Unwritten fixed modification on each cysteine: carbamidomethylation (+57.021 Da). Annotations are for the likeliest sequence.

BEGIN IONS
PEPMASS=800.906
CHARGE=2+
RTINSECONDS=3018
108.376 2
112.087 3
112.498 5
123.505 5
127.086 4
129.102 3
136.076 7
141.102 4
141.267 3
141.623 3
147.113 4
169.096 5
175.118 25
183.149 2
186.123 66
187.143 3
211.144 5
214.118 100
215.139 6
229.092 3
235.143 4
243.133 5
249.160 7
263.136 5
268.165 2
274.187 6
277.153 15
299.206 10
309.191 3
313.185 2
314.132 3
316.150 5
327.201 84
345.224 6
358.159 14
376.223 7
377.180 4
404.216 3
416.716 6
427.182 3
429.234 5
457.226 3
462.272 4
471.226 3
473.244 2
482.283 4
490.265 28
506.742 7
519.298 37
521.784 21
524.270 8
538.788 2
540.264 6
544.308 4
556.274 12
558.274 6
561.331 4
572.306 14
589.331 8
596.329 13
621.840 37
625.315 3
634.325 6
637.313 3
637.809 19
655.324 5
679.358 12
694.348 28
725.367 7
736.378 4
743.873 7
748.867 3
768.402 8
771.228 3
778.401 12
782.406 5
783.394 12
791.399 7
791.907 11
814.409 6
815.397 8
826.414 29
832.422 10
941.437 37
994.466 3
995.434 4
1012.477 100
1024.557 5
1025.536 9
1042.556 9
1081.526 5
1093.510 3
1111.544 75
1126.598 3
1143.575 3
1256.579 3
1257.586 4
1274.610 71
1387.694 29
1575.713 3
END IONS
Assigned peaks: {"y1": 175.118, "y2": 274.187, "y3": 345.224, "y4": 482.283, "y5": 596.329, "y6": 725.367, "y7": 826.414, "y8": 941.437, "y8(2+)": 471.226, "y9": 1012.477, "y9(2+)": 506.742, "y10": 1111.544, "y10(2+)": 556.274, "y11": 1274.610, "y11(2+)": 637.809, "y12": 1387.694, "y12(2+)": 694.348, "b2": 214.118, "b3": 327.201, "b4": 490.265, "b5": 589.331, "b11": 1256.579, "y9-H2O": 994.466, "y11-NH3": 1257.586, "b3-H2O": 309.191, "b4-NH3": 473.244, "b5-NH3": 572.306, "a2": 186.123, "a3": 299.206, "a4": 462.272, "p-H2O(2+)": 791.907, "internal-YV-CO": 235.143, "internal-LY-CO": 249.160, "internal-YV": 263.136, "internal-LY": 277.153, "internal-VLY": 376.223, "imm(R-NH3)": 112.087, "imm(Y)": 136.076}
Top hit: NVLYVADTENHAVR (prob. 0.99)
Calculated monoisotopic mass: 1599.8005 Da | Share of listed intensity explained: 69% | Backbone bonds with an ion: 12 of 13 | Order not fixed by the main ion series: N1-V2
Likely interfering peptide: IEDVTPIPTDSTRR, charge 2, m/z 800.42; its peaks: b2 243.133, b3 358.159, b4 457.226, y4 519.298, b5 558.274, y5 634.325, b6 655.324, y7 832.422, y9 1042.556

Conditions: The material is from Marchantia polymorpha. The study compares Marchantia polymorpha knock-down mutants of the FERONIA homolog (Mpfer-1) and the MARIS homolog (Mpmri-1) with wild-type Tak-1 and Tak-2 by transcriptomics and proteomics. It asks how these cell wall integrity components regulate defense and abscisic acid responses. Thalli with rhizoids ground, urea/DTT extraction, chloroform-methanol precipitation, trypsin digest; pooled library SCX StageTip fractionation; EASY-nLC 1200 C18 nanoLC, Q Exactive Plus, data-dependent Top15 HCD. Experimental condition: run type: fraction series; material: thallus with rhizoids; pooled conditions: Tak-1, Tak-2, Mpfer-1, Mpmri-1; extract: strong cation exchange fractionation; fraction: SCX fraction 7. Enzyme: trypsin. Spectra were recorded on Q Exactive Plus using HCD fragmentation.